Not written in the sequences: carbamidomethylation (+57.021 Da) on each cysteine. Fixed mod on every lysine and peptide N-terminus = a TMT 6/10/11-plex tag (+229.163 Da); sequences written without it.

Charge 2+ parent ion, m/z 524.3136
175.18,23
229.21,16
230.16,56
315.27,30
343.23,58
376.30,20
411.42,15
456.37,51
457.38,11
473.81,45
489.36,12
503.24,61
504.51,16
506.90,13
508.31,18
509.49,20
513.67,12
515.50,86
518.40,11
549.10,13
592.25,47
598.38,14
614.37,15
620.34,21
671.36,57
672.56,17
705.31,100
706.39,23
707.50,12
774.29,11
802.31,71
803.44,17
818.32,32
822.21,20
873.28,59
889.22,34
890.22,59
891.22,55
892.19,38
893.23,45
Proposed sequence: LLGASMAR
Est. probability: 0.99
Modified residues: only the fixed ones
Elemental formula: C42[13C]4H83N12[15N]O12S
Cleavages seen: 5 of 7
Source protein: Polypeptide N-acetylgalactosaminyltransferase-like 6 (GALNTL6, Q49A17)
Species: Homo sapiens
Measured neutral mass: 1046.613 Da
Peak identities: {"175.18": "y1+", "315.27": "a1+", "343.23": "b1+", "456.37": "b2+", "457.38": "b2+ isotope", "515.50": "parent-H2O++", "592.25": "y6+", "671.36": "b5+", "705.31": "y7+", "706.39": "y7+ isotope", "802.31": "b6+", "803.44": "b6+ isotope"}

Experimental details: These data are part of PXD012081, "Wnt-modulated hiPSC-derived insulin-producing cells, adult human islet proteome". In terms of species, the sample is from Homo sapiens. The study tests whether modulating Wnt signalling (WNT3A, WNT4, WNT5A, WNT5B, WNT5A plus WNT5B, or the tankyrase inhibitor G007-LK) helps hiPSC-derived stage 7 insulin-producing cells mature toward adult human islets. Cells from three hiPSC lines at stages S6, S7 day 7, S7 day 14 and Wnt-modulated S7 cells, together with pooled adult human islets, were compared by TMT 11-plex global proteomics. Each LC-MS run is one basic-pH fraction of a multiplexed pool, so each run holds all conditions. Sample details: run type: fraction series; material: hiPSC-derived pancreatic endocrine cells and adult pancreatic islets (mixed in TMT pool); extract: basic pH reversed-phase peptide fraction. Enzyme used for proteolysis: trypsin. For these measurements the instrument was Orbitrap Fusion and fragmentation was done by CID. Low-resolution MS/MS; allow 0.5 m/z on fragment masses.